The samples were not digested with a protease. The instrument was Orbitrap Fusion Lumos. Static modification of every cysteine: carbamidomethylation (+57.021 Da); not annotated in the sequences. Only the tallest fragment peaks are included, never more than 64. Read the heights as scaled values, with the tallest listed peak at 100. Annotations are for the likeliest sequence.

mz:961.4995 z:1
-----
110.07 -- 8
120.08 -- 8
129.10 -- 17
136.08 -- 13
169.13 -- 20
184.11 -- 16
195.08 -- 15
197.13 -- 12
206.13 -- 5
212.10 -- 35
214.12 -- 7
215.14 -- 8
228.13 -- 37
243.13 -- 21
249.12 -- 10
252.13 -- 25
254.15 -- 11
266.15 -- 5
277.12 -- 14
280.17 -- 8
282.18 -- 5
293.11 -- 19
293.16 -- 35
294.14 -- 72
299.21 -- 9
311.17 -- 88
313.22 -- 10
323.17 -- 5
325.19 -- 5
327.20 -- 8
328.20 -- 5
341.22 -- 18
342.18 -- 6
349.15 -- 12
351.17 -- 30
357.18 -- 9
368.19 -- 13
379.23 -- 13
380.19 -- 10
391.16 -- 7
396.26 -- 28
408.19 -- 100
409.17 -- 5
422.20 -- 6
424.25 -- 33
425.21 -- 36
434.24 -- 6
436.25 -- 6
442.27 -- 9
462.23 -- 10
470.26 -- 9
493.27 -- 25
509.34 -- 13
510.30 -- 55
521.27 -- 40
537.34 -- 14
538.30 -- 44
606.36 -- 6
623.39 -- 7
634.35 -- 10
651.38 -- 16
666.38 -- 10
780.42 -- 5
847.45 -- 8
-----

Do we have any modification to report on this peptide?
No, none to report.

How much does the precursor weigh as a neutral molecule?
The calculation (m/z − 1.00728) × 1 returns 960.492 Da.

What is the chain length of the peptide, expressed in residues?
Peptide length = 9 residues.

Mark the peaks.
847.45  y8
212.10  b2 +NP
311.17  b3 +V
368.19  b4 +G
425.21  b5 +G
538.30  b6 +L
651.38  b7 +L
780.42  b8 +E
293.11  y2-H2O
351.17  b4-NH3
408.19  b5-NH3
521.27  b6-NH3
634.35  b7-NH3
184.11  a2
510.30  a6
623.39  a7
214.12  VGG internal
228.13  GGL internal
254.15  PVG internal
327.20  VGGL internal
341.22  GGLL internal
424.25  PVGGL internal
537.34  PVGGLL internal
136.08  imm(Y)

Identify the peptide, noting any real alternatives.
NPVGGLLEY, near certain

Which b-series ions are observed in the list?
b2, b3, b4, b5, b6, b7 and b8.

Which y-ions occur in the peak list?
y8.

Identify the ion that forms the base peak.
For m/z 408.19, the assignment is b5-NH3: the first 5 residues (NPVGG), charge 1+ after loss of ammonia.